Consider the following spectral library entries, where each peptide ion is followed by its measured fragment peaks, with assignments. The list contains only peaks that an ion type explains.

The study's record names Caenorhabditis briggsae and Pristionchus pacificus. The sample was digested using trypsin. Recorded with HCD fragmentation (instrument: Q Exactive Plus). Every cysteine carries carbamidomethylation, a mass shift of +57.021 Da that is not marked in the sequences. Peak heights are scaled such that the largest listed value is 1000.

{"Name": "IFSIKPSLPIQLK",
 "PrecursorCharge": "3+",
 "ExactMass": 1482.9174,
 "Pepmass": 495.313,
 "peakList": {"120.081": [482, "imm F"], "129.103": [1000, "y1-H2O+"], "130.087": [41, "y1-NH3+"], "147.113": [81, "y1+"], "173.129": [114, "internal SI-CO"], "183.149": [30, "internal LP-CO"], "201.124": [31, "internal SI"], "207.114": [16, "internal FS-CO"], "211.145": [15, "internal LP"], "233.165": [564, "a2+"], "235.108": [45, "internal FS"], "242.150": [21, "internal IQ"], "242.186": [71, "y2-H2O+"], "260.197": [68, "y2+"], "261.160": [156, "b2+"], "298.176": [20, "internal PSL"], "299.700": [217, "y5++"], "311.208": [18, "internal SIK-H2O"], "329.220": [25, "internal SIK"], "330.182": [79, "b3-H2O+"], "339.203": [82, "internal PIQ"], "348.192": [30, "b3+"], "370.245": [35, "y3-H2O+"], "371.228": [37, "y3-NH3+"], "388.256": [57, "y3+"], "426.273": [42, "internal SIKP"], "443.265": [14, "b4-H2O+"], "448.283": [58, "y8++"], "452.286": [33, "internal LPIQ"], "501.337": [41, "y4+"], "503.822": [18, "y9-NH3++"], "512.332": [241, "y9++"], "598.393": [377, "y5+"], "612.391": [254, "y11++"], "676.919": [81, "y12-H2O++"], "685.924": [398, "y12++"], "711.474": [22, "y6+"], "755.443": [15, "b7-H2O+"], "773.456": [72, "b7+"], "886.542": [25, "b8+"], "895.562": [759, "y8+"], "1023.658": [56, "y9+"]}}
Est. probability: 0.99

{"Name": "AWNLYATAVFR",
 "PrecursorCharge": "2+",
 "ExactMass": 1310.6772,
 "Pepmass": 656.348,
 "peakList": {"120.081": [94, "imm F"], "136.076": [85, "imm Y"], "143.118": [43, "internal AV-CO"], "159.091": [89, "imm W"], "171.113": [30, "internal AV"], "175.119": [116, "y1+"], "200.140": [205, "internal NL-CO"], "228.135": [101, "internal NL"], "230.129": [384, "a2+"], "258.124": [739, "b2+"], "301.129": [97, "internal WN"], "322.187": [68, "y2+"], "344.171": [62, "a3+"], "372.167": [611, "b3+"], "391.198": [52, "internal NLY"], "421.254": [69, "y3+"], "457.255": [65, "a4+"], "485.252": [133, "b4+"], "492.293": [114, "y4+"], "593.341": [261, "y5+"], "647.833": [20, "p-NH3++"], "664.378": [663, "y6+"], "809.430": [22, "y7-H2O+"], "827.441": [1000, "y7+"], "940.524": [334, "y8+"], "1037.544": [52, "y9-NH3+"], "1054.569": [590, "y9+"]}}
Est. probability: 0.99

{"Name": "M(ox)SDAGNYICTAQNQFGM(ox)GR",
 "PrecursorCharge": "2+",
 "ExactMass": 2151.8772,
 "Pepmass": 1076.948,
 "peakList": {"175.119": [52, "y1+"], "232.141": [159, "y2+"], "235.075": [111, "b2+"], "350.102": [158, "b3+"], "372.199": [50, "y4-CH4SO+"], "379.176": [67, "y3+"], "421.139": [149, "b4+"], "436.198": [351, "y4+"], "478.157": [65, "b5+"], "519.266": [52, "y5-CH4SO+"], "574.194": [35, "b6-H2O+"], "575.177": [106, "b6-NH3+"], "583.266": [271, "y5+"], "592.205": [123, "b6+"], "691.270": [70, "b7-CH4SO+"], "711.329": [128, "y6+"], "727.269": [45, "a7+"], "737.259": [56, "b7-H2O+"], "738.242": [173, "b7-NH3+"], "755.266": [301, "b7+"], "761.370": [59, "y7-CH4SO+"], "804.352": [66, "b8-CH4SO+"], "825.367": [313, "y7+"], "840.360": [40, "a8+"], "850.339": [91, "b8-H2O+"], "851.327": [116, "b8-NH3+"], "868.350": [181, "b8+"], "936.398": [48, "y8-NH3+"], "953.425": [269, "y8+"], "960.467": [74, "y9-CH4SO+"], "1024.463": [307, "y9+"], "1028.387": [45, "b9+"], "1044.954": [80, "p-CH4SO++"], "1061.517": [81, "y10-CH4SO+"], "1067.949": [76, "p-H2O++"], "1068.434": [151, "p-NH3++"], "1125.512": [328, "y10+"], "1129.435": [34, "b10+"], "1221.545": [251, "y11-CH4SO+"], "1267.527": [43, "y11-H2O+"], "1268.523": [85, "y11-NH3+"], "1285.543": [1000, "y11+"], "1328.533": [36, "b12+"], "1334.633": [117, "y12-CH4SO+"], "1381.603": [39, "y12-NH3+"], "1398.627": [532, "y12+"], "1497.687": [82, "y13-CH4SO+"], "1561.687": [255, "y13+"], "1611.725": [35, "y14-CH4SO+"], "1668.758": [41, "y15-CH4SO+"], "1675.738": [87, "y14+"], "1732.760": [137, "y15+"], "1803.807": [52, "y16+"]}}
Est. probability: 0.99

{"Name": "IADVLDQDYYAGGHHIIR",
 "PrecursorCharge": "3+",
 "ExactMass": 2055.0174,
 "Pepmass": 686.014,
 "peakList": {"157.134": [600, "a2+"], "175.119": [469, "y1+"], "185.129": [656, "b2+"], "187.108": [437, "internal DV-CO"], "215.103": [182, "internal DV"], "286.139": [244, "internal ADV"], "288.203": [157, "y2+"], "300.156": [1000, "b3+"], "328.188": [154, "internal DVL"], "359.120": [139, "internal DQD"], "371.229": [310, "a4+"], "399.222": [252, "b4+"], "538.348": [148, "y4+"], "593.813": [216, "y10++"], "651.323": [188, "y11++"], "706.847": [241, "y12-NH3++"], "715.354": [306, "y12++"], "764.345": [129, "y13-NH3++"], "772.865": [685, "y13++"], "773.368": [707, "y13++ iso1"], "789.449": [443, "y7+"], "820.895": [133, "y14-NH3++"], "829.407": [921, "y14++"], "860.484": [481, "y8+"], "878.947": [261, "y15++"], "936.460": [664, "y16++"], "971.973": [404, "y17++"], "1023.543": [314, "y9+"], "1186.617": [192, "y10+"], "1301.637": [160, "y11+"]}}
Est. probability: 0.99